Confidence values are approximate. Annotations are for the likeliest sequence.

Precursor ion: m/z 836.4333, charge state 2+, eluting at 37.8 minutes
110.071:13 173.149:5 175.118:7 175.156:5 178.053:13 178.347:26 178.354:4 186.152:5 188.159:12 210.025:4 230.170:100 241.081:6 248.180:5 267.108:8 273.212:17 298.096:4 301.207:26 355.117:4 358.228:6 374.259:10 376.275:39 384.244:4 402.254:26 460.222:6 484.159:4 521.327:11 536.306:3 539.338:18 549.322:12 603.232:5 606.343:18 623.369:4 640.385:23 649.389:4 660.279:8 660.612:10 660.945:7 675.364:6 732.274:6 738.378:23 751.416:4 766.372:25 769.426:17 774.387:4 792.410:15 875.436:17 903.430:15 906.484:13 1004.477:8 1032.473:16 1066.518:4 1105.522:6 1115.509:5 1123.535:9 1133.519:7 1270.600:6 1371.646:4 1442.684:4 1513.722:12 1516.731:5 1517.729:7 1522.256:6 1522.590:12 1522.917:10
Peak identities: 376.28 = y1 | 539.34 = y2 | 640.39 = y3 | 769.43 = y4 | 906.48 = y5 | 1066.52 = y6 | 1123.54 = y7 | 1270.60 = y8 | 1371.65 = y9 | 301.21 = b1 | 402.25 = b2 | 549.32 = b3 | 606.34 = b4 | 766.37 = b5 | 903.43 = b6 | 1032.47 = b7 | 1133.52 = b8 | 751.42 = y4-H2O | 1105.52 = y7-H2O | 384.24 = b2-H2O | 1115.51 = b8-H2O | 273.21 = a1 | 374.26 = a2 | 521.33 = a3 | 738.38 = a5 | 875.44 = a6 | 1004.48 = a7 | 267.11 = int(HE) | 298.10 = int(C[Carbamidomethyl]H) | 355.12 = int(GC[Carbamidomethyl]H) | 484.16 = int(GC[Carbamidomethyl]HE) | 110.07 = immonium H | 230.17 = cleaved tag
Shortlist:
1. [TMT6plex]-ATFGC[Carbamidomethyl]HETYK[TMT6plex] (confidence 99%)
Elemental formula: C69[13C]8H116N16[15N]2O21S; Matched intensity: 69%; Measured neutral mass: 1670.852 Da

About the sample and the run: The study covers Homo sapiens and Mus musculus. Sample details: material: patient-derived xenograft tumor; clinical group: ER-positive breast cancer; fraction: 04. Proteolysis was carried out with trypsin. Spectra from LTQ Orbitrap, fragmentation method HCD.